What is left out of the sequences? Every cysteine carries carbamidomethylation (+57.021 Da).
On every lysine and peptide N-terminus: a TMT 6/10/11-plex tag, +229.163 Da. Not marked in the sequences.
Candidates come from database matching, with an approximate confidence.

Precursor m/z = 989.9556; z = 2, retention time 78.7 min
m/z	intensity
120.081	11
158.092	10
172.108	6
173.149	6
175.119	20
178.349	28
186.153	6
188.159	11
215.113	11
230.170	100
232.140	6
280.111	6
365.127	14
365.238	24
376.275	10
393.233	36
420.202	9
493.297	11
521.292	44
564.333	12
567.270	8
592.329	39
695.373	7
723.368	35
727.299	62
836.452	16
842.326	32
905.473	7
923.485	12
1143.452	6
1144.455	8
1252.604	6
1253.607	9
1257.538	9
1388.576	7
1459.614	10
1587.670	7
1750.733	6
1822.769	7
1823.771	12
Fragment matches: 120.081 (imm. F), 158.092 (y1-NH3), 175.119 (y1), 215.113 (y2-NH3), 230.170 (whole tag), 232.140 (y2), 365.127 (int(CFG)), 365.238 (a1), 393.233 (b1), 420.202 (y4), 493.297 (a2), 521.292 (b2), 564.333 (a3), 567.270 (y5), 592.329 (b3), 695.373 (a4), 723.368 (b4), 727.299 (y6), 836.452 (b5), 842.326 (y7), 905.473 (b6-H2O), 923.485 (b6), 1143.452 (y10), 1144.455 (y10 isotope), 1252.604 (b9), 1253.607 (b9 isotope)
Shortlist:
- YQAMLSVDDCFGMGR	0.99
Mods: only the fixed ones
Monoisotopic mass: 1977.8950 Da
Cleavages seen: 12 of 14
From protein: Prolyl 4-hydroxylase subunit alpha-2 (P4HA2, O15460)
Position in protein: 160-174
Measured neutral mass: 1977.897 Da

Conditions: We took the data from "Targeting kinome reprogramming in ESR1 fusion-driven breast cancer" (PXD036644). Species listed for the study: Homo sapiens and Mus musculus. The sample: material: patient-derived xenograft tumor; clinical group: ER-positive breast cancer; fraction: 05. For digestion, trypsin was used. The measurements used LTQ Orbitrap as the mass spectrometer and HCD for fragmentation.